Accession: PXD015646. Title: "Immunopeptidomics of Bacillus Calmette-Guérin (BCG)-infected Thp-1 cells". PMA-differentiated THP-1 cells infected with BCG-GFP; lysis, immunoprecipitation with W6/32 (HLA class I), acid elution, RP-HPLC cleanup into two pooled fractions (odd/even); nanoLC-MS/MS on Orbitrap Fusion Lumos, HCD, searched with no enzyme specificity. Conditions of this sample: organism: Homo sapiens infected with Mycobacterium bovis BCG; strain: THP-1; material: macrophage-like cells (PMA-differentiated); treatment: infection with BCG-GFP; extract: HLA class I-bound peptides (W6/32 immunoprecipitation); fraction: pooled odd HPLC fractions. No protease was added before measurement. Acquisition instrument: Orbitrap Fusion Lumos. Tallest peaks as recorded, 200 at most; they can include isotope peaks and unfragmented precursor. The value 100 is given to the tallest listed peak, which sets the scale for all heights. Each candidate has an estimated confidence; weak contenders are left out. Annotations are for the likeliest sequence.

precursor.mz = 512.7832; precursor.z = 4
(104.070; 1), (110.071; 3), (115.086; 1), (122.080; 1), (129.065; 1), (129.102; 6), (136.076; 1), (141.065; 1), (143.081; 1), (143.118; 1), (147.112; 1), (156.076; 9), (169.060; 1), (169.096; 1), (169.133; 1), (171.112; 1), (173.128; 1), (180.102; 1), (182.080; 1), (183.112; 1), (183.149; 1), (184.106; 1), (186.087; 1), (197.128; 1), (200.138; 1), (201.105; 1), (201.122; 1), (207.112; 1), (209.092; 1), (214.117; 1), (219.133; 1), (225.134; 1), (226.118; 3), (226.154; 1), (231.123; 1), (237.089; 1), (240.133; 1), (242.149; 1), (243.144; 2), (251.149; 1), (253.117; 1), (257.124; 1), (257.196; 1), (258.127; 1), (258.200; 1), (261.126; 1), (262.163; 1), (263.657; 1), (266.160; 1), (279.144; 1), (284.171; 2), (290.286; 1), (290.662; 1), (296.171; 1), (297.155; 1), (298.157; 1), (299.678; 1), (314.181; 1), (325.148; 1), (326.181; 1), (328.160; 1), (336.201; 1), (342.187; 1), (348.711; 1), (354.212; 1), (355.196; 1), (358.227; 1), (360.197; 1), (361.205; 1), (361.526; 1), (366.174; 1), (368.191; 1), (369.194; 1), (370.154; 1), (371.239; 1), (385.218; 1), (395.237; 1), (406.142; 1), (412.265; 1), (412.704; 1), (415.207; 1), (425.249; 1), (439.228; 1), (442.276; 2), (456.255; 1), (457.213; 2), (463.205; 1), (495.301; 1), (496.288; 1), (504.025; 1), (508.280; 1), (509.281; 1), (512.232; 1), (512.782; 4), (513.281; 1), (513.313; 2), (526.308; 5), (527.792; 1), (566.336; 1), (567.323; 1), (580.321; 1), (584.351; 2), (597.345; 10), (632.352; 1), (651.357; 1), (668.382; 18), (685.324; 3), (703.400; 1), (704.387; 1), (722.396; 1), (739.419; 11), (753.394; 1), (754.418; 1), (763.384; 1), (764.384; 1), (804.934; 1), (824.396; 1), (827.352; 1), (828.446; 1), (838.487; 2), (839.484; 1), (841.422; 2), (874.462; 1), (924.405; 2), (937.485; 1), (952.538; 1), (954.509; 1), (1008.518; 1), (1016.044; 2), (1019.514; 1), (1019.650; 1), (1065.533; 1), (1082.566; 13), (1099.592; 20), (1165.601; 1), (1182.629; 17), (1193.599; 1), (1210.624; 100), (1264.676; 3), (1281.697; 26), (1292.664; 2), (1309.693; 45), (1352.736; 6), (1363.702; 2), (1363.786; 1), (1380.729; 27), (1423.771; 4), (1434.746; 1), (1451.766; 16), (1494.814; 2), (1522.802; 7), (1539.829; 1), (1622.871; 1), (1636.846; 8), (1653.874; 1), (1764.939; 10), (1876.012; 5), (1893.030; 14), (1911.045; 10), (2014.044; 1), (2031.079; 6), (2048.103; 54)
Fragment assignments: 156.076 (y1 +H) | 284.171 (y2 +K) | 412.265 (y3 +K) | 526.308 (y4 +N) | 263.657 (y4++) | 597.345 (y5 +A) | 668.382 (y6 +A) | 739.419 (y7 +A) | 838.487 (y8 +V) | 1363.786 (y13) | 186.087 (b2 +GQ) | 342.187 (b3 +R) | 457.213 (b4 +D) | 685.324 (b6 +LD) | 841.422 (b7 +R) | 954.509 (b8 +I) | 1082.566 (b10 +AG) | 361.526 (b10+++) | 1210.624 (b11 +Q) | 1309.693 (b12 +V) | 1380.729 (b13 +A) | 1451.766 (b14 +A) | 1522.802 (b15 +A) | 1636.846 (b16 +N) | 1764.939 (b17 +K) | 1893.030 (b18 +K) | 266.160 (y2-H2O) | 395.237 (y3-NH3) | 580.321 (y5-NH3) | 290.662 (y5-NH3++) | 651.357 (y6-NH3) | 326.181 (y6-NH3++) | 722.396 (y7-NH3) | 169.060 (b2-NH3) | 824.396 (b7-NH3) | 412.704 (b7-NH3++) | 937.485 (b8-NH3) | 1008.518 (b9-NH3) | 1065.533 (b10-NH3) | 1193.599 (b11-NH3) | 1292.664 (b12-NH3) | 1363.702 (b13-NH3) | 1434.746 (b14-NH3) | 753.394 (b15-NH3++) | 874.462 (b17-NH3++) | 1876.012 (b18-NH3) | 1182.629 (a11) | 1281.697 (a12) | 1352.736 (a13) | 1423.771 (a14) | 1494.814 (a15) | 512.782 (precursor++++) | 2048.103 (precursor) | 115.086 (int(AA-CO)) | 129.065 (int(AG)) | 143.081 (int(AA)) | 143.118 (int(VA-CO)) | 171.112 (int(VA)) | 214.117 (int(AAA)) | 242.149 (int(IAG)) | 243.144 (int(NK)) | 257.124 (int(AGQ)) | 257.196 (int(KK)) | 314.181 (int(ANK)) | 328.160 (int(AAAN)) | 371.239 (int(NKK)) | 385.218 (int(RDL)) | 442.276 (int(ANKK)) | 456.255 (int(DRIA)) | 110.071 (imm. H) | 258.127 (int(AGQ) isotope) | 258.200 (int(KK) isotope) | 839.484 (y8 isotope)
Putative peptide: GQRDLDRIAGQVAAANKKH - 99%
PTMs: none
Formula: C85H146N32O27
Calculated mass: 2047.1035 Da
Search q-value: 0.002
Protein match: Small ribosomal subunit protein eS19 (RPS19, P39019)
Residues: 127-145
Measured neutral mass: 2047.104 Da